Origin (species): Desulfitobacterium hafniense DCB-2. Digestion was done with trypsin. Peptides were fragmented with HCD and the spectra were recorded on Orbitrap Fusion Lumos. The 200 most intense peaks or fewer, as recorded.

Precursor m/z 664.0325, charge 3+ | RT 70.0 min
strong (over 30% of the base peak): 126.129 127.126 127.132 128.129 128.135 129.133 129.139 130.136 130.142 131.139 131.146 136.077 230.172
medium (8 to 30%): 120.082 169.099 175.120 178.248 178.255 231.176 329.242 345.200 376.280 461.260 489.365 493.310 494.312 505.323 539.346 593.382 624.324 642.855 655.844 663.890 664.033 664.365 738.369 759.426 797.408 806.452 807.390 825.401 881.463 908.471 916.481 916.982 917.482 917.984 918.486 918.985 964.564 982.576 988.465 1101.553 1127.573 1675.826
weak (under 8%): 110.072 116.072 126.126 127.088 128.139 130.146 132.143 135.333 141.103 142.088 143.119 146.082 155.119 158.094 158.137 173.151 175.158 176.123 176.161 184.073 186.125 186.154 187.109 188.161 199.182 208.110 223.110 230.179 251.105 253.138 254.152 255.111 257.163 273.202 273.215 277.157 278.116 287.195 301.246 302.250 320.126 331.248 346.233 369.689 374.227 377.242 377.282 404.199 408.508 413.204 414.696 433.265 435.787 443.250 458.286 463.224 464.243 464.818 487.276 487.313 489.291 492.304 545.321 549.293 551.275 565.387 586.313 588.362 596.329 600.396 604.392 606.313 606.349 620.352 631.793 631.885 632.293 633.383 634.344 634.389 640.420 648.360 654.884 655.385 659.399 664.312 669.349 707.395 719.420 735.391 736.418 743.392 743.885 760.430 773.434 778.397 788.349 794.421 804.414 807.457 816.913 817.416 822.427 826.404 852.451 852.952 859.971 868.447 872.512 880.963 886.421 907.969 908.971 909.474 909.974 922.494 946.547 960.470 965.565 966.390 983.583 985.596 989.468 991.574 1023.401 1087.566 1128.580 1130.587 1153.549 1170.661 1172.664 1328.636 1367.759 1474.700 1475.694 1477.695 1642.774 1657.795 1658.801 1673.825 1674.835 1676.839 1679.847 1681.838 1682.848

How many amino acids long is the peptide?
Peptide length = 13 residues.

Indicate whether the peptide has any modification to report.
Yes. Mods: a TMT 6/10/11-plex tag on the N-terminus and a TMT 6/10/11-plex tag on K13.

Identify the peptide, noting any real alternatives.
(+229.16)-GSSYNSYLIRDEK(+229.16) - near certain, 99%

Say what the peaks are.
y1 +K(+229.16) 376.280 | y2 +E 505.323 | y3 +D 620.352 | y12²⁺ 852.451 | b1 +(+229.16)-G 287.195 | b2 +S 374.227 | b3 +S 461.260 | b4 +Y 624.324 | b5 +N 738.369 | b6 +S 825.401 | b7 +Y 988.465 | b8 +L 1101.553 | b11²⁺ +IRD 743.392 | y2-H2O 487.313 | y4-NH3 759.426 | y5-NH3 872.512 | y6-NH3 985.596 | b3-H2O 443.250 | b4-H2O 606.313 | b6-H2O 807.390 | a2 346.233 | a3 433.265 | a4 596.329 | a6 797.408 | a7 960.470 | prec³⁺ 664.033 | immonium Y 136.077 | intact tag 230.172 | tag reporter 126.126 | tag reporter 126.129 | tag reporter 127.126 | tag reporter 127.132 | tag reporter 128.129 | tag reporter 128.135 | tag reporter 128.139 | tag reporter 129.133 | tag reporter 129.139 | tag reporter 130.136 | tag reporter 130.142 | tag reporter 130.146 | tag reporter 131.139 | tag reporter 131.146 | tag reporter isotope 132.143 | intact tag isotope 231.176 | y1 isotope 377.282 | prec³⁺ isotope 664.365 | y4-NH3 isotope 760.430 | b6 isotope 826.404 | y12²⁺ isotope 852.952 | b7 isotope 989.468

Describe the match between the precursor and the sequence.
Error in ppm: +9.2 (calculated m/z 664.0264).